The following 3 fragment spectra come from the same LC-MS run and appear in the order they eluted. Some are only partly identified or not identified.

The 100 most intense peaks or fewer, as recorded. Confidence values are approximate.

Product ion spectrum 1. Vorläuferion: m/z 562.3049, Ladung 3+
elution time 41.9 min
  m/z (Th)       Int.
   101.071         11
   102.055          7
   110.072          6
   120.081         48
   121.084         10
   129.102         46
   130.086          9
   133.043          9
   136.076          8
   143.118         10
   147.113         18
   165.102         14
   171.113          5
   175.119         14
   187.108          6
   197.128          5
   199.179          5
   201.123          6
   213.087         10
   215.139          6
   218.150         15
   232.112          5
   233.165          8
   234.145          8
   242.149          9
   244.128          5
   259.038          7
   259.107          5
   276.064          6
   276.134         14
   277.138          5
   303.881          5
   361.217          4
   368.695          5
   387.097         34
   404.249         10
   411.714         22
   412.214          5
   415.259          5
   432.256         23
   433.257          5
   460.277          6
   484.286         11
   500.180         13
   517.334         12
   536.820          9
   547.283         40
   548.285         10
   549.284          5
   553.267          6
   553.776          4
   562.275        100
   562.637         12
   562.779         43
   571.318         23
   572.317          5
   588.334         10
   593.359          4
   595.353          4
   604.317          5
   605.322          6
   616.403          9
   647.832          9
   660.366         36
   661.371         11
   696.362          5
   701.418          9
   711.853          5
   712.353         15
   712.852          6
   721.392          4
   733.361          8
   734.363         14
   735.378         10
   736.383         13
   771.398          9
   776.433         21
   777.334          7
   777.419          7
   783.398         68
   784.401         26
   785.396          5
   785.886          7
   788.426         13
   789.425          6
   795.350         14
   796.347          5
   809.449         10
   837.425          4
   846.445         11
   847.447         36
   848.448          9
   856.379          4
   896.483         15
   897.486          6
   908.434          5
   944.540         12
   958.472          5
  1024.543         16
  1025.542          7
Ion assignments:
| m/z | ion |
|---|---|
| 175.119 | y1 +R |
| 361.217 | y3 +SV |
| 432.256 | y4 +A |
| 547.283 | y5 +D |
| 660.366 | y6 +L |
| 788.426 | y7 +Q |
| 484.286 | b4 |
| 571.318 | b5 +S |
| 783.398 | b7 +PD |
| 896.483 | b8 +L |
| 1024.543 | b9 +Q |
| 771.398 | y7-NH3 |
| 776.433 | y14-NH3++ |
| 101.071 | Imm-Q |
| 433.257 | y4 isotope |
| 548.285 | y5 isotope |
| 549.284 | y5 2nd isotope |
| 572.317 | b5 isotope |
| 661.371 | y6 isotope |
| 784.401 | b7 isotope |
| 789.425 | y7 isotope |
| 897.486 | b8 isotope |
| 1025.542 | b9 isotope |
Rank 1: DRLVSPDLQLDASVR picked at isotope +1
Posterior probability: 99%
Calculated mass: 1682.8951 Da
Cleavages seen: 9 of 14
Protein's organism: Homo sapiens

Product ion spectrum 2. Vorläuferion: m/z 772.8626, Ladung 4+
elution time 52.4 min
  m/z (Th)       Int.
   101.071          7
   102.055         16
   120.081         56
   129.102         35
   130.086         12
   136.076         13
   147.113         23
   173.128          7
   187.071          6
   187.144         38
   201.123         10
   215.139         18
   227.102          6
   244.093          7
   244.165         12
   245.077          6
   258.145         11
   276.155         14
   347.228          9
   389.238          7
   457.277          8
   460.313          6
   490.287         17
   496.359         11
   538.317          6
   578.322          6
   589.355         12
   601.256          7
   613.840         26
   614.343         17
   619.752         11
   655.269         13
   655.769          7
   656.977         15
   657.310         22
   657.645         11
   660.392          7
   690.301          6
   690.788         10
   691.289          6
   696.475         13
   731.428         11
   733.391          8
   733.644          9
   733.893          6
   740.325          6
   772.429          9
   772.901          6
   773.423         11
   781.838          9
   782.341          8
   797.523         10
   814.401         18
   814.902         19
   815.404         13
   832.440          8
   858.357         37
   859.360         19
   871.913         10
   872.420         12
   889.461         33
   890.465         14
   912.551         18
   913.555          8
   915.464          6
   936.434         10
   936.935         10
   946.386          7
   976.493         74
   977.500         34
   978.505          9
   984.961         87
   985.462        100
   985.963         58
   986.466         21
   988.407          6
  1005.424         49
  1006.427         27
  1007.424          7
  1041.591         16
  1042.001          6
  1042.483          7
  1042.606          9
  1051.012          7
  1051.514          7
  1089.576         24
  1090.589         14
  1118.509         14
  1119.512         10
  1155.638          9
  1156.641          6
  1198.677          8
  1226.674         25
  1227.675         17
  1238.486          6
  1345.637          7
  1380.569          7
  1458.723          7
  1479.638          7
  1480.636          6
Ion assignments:
| m/z | ion |
|---|---|
| 147.113 | y1 +K |
| 276.155 | y2 +E |
| 389.238 | y3 +L |
| 490.287 | y4 +T |
| 589.355 | y5 +V |
| 660.392 | y6 +A |
| 731.428 | y7 +A |
| 814.401 | y14++ |
| 871.913 | y15++ +D |
| 936.434 | y16++ +E |
| 984.961 | y17++ +P |
| 656.977 | y17+++ |
| 601.256 | b6 |
| 858.357 | b9 +AGE |
| 1005.424 | b10 +F |
| 1118.509 | b11 +L |
| 129.102 | y1-H2O |
| 130.086 | y1-NH3 |
| 258.145 | y2-H2O |
| 227.102 | b2-NH3 |
| 655.269 | b7-NH3 |
| 988.407 | b10-NH3 |
| 173.128 | VT-CO internal |
| 187.071 | GE internal |
| 187.144 | TL-CO internal |
| 201.123 | VT internal |
| 215.139 | TL internal |
| 245.077 | ED internal |
| 102.055 | Imm-E |
| 120.081 | Imm-F |
| 136.076 | Imm-Y |
| 657.310 | y17+++ isotope |
| 657.645 | y17+++ 2nd isotope |
| 814.902 | y14++ isotope |
| 815.404 | y14++ 2nd isotope |
| 859.360 | b9 isotope |
| 872.420 | y15++ isotope |
| 936.935 | y16++ isotope |
| 985.462 | y17++ isotope |
| 985.963 | y17++ 2nd isotope |
| 986.466 | y17++ 3rd isotope |
| 1006.427 | b10 isotope |
| 1007.424 | b10 2nd isotope |
| 1119.512 | b11 isotope |
Rank 1: KN[Deamidated]GNGEAGEFLPEDFRDGEYEAAVTLEK picked at isotope +2
Posterior probability: 70%
Alternatives: KNGN[Deamidated]GEAGEFLPEDFRDGEYEAAVTLEK picked at isotope +2 - 20%
Protein's organism: Homo sapiens

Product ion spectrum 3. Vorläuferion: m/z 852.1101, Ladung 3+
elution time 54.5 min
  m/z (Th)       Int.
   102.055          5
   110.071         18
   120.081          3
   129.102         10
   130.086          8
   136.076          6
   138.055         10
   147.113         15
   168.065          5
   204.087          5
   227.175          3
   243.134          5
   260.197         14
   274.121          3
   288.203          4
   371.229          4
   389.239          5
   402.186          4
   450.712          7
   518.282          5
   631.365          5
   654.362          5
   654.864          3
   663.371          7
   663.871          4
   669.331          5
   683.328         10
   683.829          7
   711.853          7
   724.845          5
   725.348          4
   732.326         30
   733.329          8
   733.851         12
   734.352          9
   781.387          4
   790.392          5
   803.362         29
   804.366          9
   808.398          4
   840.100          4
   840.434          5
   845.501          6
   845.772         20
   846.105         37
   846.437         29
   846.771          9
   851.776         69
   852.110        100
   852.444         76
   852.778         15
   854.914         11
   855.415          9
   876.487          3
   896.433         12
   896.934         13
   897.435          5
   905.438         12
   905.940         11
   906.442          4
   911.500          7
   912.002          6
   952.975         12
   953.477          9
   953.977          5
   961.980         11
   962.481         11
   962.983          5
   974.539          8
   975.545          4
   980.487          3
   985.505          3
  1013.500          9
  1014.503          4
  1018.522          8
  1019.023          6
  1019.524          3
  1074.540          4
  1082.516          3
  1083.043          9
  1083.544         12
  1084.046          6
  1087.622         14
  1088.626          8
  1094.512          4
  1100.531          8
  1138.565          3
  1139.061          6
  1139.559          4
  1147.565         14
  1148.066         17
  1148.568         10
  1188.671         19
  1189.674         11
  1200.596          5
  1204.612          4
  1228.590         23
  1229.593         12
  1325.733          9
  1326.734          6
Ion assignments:
| m/z | ion |
|---|---|
| 147.113 | y1 +K |
| 260.197 | y2 +I |
| 389.239 | y3 +E |
| 518.282 | y4 +E |
| 631.365 | y5 +L |
| 845.501 | y7 +TL |
| 974.539 | y8 +E |
| 1087.622 | y9 +L |
| 1188.671 | y10 +T |
| 1325.733 | y11 +H |
| 663.371 | y11++ |
| 911.500 | y16++ |
| 732.326 | b7 |
| 803.362 | b8 +A |
| 402.186 | b8++ |
| 450.712 | b9++ +P |
| 1013.500 | b10 +L |
| 1100.531 | b11 +S |
| 1228.590 | b12 +Q |
| 683.328 | b13++ +H |
| 733.851 | b14++ +T |
| 790.392 | b15++ +L |
| 854.914 | b16++ +E |
| 905.438 | b17++ +T |
| 961.980 | b18++ +L |
| 1018.522 | b19++ +L |
| 1083.043 | b20++ +E |
| 1147.565 | b21++ +E |
| 129.102 | y1-H2O |
| 130.086 | y1-NH3 |
| 371.229 | y3-H2O |
| 654.362 | y11-H2O++ |
| 1082.516 | b11-H2O |
| 724.845 | b14-H2O++ |
| 781.387 | b15-H2O++ |
| 896.433 | b17-H2O++ |
| 952.975 | b18-H2O++ |
| 1074.540 | b20-NH3++ |
| 1138.565 | b21-H2O++ |
| 1139.061 | b21-NH3++ |
| 985.505 | a10 |
| 1200.596 | a12 |
| 845.772 | prec-H2O+++ |
| 846.105 | prec-NH3+++ |
| 851.776 | prec+++ |
| 227.175 | LL internal |
| 243.134 | LE internal |
| 102.055 | Imm-E |
| 110.071 | Imm-H |
| 654.864 | y11-H2O++ isotope |
| 663.871 | y11++ isotope |
| 683.829 | b13++ isotope |
| 725.348 | b14-H2O++ isotope |
| 733.329 | b7 isotope |
| 734.352 | b14++ isotope |
| 804.366 | b8 isotope |
| 846.437 | prec-NH3+++ isotope |
| 846.771 | prec-NH3+++ 2nd isotope |
| 852.110 | prec+++ isotope |
| 852.444 | prec+++ 2nd isotope |
| 852.778 | prec+++ 3rd isotope |
| 855.415 | b16++ isotope |
| 896.934 | b17-H2O++ isotope |
| 897.435 | b17-H2O++ 2nd isotope |
| 905.940 | b17++ isotope |
| 906.442 | b17++ 2nd isotope |
| 912.002 | y16++ isotope |
| 953.477 | b18-H2O++ isotope |
| 953.977 | b18-H2O++ 2nd isotope |
| 962.481 | b18++ isotope |
| 962.983 | b18++ 2nd isotope |
| 975.545 | y8 isotope |
| 1014.503 | b10 isotope |
| 1019.023 | b19++ isotope |
| 1019.524 | b19++ 2nd isotope |
| 1083.544 | b20++ isotope |
| 1084.046 | b20++ 2nd isotope |
| 1088.626 | y9 isotope |
| 1139.559 | b21-NH3++ isotope |
| 1148.066 | b21++ isotope |
| 1148.568 | b21++ 2nd isotope |
| 1189.674 | y10 isotope |
| 1229.593 | b12 isotope |
| 1326.734 | y11 isotope |
Rank 1: RSQSASDAPLSQHTLETLLEEIK picked at isotope +1
Posterior probability: 99%
Calculated mass: 2552.3082 Da
Cleavages seen: 16 of 22

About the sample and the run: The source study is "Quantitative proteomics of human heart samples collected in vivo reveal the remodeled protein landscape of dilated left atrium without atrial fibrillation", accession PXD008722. The material is from Homo sapiens. The digesting enzyme was trypsin. Fragmentation was carried out by HCD, with Q Exactive as the instrument.